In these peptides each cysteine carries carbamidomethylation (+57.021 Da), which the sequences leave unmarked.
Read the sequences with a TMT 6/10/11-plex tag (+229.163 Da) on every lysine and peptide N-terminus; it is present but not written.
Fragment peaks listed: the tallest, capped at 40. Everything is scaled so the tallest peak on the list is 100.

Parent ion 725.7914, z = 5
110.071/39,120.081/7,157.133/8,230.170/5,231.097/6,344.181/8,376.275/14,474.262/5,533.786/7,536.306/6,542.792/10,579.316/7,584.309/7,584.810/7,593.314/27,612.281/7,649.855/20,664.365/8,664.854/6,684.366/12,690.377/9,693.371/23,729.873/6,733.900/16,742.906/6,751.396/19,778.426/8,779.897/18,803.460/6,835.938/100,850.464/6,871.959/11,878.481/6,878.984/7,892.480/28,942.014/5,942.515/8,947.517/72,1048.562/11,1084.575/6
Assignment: NQAFLTGSHISVADLVAITELMHPVSAGCK
Match confidence: 0.99
Next best: n/a
Calculated mass: 3623.9210 Da | Precursor mass error: -0.1 ppm | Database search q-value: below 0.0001 | Protein: Glutathione S-transferase theta-3 (Gstt3, Q99L20) | Protein's organism: Mus musculus
Interpreted peaks: 110.07 imm. H, 120.08 imm. F, 230.17 whole tag, 231.10 internal TE, 344.18 internal ITE, 376.28 y1+, 474.26 y7++, 533.79 y8-H2O++, 536.31 y2+, 542.79 y8++, 584.31 b9-H2O++, 584.81 b9-H2O++ iso1, 593.31 b9++, 649.86 b10++, 664.37 y4+, 664.85 y10++, 684.37 b11-H2O++, 690.38 b4+, 693.37 b11++, 733.90 b12-H2O++, 742.91 b12++, 751.40 y5+, 778.43 b13++, 779.90 y12++, 803.46 b5+, 835.94 b14++, 850.46 y6+, 871.96 y14++, 892.48 b15++, 942.01 b16++, 942.52 b16++ iso1, 947.52 y7+, 1048.56 b8+, 1084.58 y8+

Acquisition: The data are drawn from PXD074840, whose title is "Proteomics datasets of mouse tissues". Derived from Mus musculus. Tissue-resolved proteome and N-glycoproteome atlas of adult male and female C57BL/6N mice across many tissues. Each tissue was analysed as a TMT 11-plex set of five males and five females plus a pooled reference. Sample conditions: strain: C57BL/6N; sex: male and female mixed in TMT set. Proteolysis: trypsin. Fragmentation: HCD; instrument: Orbitrap Exploris 240.